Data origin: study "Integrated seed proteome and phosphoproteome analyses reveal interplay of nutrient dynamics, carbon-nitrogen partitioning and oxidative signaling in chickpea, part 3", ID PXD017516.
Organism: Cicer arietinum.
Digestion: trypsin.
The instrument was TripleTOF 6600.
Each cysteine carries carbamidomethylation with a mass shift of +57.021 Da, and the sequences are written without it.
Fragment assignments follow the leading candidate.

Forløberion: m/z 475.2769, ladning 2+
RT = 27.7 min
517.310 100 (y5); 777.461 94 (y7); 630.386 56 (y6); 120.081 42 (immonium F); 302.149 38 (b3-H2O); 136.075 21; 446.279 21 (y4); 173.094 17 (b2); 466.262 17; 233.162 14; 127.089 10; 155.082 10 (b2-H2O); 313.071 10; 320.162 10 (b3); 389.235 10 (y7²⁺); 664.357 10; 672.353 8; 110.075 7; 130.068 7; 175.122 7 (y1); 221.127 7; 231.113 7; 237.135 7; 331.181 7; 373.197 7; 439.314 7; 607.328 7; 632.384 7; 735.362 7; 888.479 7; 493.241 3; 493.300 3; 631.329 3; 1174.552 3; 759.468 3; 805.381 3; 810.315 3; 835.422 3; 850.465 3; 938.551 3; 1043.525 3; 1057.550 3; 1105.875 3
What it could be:
  ATFLASAIR	high
Molecular formula: C43H72N12O12 | Theoretical neutral mass: 948.5393 Da | Bond coverage: 5 of 8 | Protein match: Thylakoid lumenal 29 kDa protein, chloroplastic isoform X1 (LOC101506692, A0A1S2XJP3) | Residues: 196-204 | Observed mass: 948.539 Da | Residues the ladder does not order: A1-T2, S6-I8